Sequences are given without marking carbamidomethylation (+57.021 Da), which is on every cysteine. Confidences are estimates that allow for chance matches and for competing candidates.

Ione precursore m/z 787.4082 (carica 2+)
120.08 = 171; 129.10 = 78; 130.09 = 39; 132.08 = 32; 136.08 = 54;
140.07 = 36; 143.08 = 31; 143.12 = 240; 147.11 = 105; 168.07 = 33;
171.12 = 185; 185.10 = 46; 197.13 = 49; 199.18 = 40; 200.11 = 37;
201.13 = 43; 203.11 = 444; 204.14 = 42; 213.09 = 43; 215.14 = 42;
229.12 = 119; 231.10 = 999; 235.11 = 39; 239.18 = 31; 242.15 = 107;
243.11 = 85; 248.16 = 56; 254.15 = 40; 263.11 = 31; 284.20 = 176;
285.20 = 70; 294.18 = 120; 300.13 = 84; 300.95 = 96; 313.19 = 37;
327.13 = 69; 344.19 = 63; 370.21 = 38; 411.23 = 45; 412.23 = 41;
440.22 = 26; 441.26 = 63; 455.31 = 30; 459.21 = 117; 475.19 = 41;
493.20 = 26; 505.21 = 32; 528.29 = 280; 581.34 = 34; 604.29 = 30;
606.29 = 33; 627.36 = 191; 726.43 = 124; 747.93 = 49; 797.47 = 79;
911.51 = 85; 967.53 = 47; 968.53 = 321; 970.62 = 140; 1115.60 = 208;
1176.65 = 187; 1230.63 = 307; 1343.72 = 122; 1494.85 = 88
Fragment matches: 147.11 = y1 +K, 294.18 = y2 +F, 441.26 = y3 +F, 528.29 = y4 +S, 627.36 = y5 +V, 726.43 = y6 +V, 797.47 = y7 +A, 911.51 = y8 +N, 968.53 = y9 +G, 1115.60 = y10 +F, 1230.63 = y11 +D, 1343.72 = y12 +I, 231.10 = b2 +TE, 344.19 = b3 +I, 459.21 = b4 +D, 606.29 = b5 +F, 129.10 = y1-H2O, 130.09 = y1-NH3, 213.09 = b2-H2O, 203.11 = a2, 143.12 = internal AV-CO, 171.12 = internal AV, 201.13 = internal ID-CO, 229.12 = internal ID, 235.11 = internal SF, 243.11 = internal GNA, 263.11 = internal DF, 120.08 = immonium F
Candidate: TEIDFGNAVVSFFK (prob. 0.99)
Precursor error: +12.3 ppm
Bond coverage: 12 of 13
Taxon: Carnobacterium maltaromaticum
Neutral mass: 1572.802 Da
Order taken from the database: T1-E2

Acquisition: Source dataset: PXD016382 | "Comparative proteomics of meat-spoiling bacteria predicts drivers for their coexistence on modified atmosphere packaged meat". Recorded for this sample: material: bacterial cells; medium: meat simulation medium; time: exponential growth phase. Proteolysis was carried out with trypsin. MS instrument: Q Exactive HF-X | fragmentation: HCD.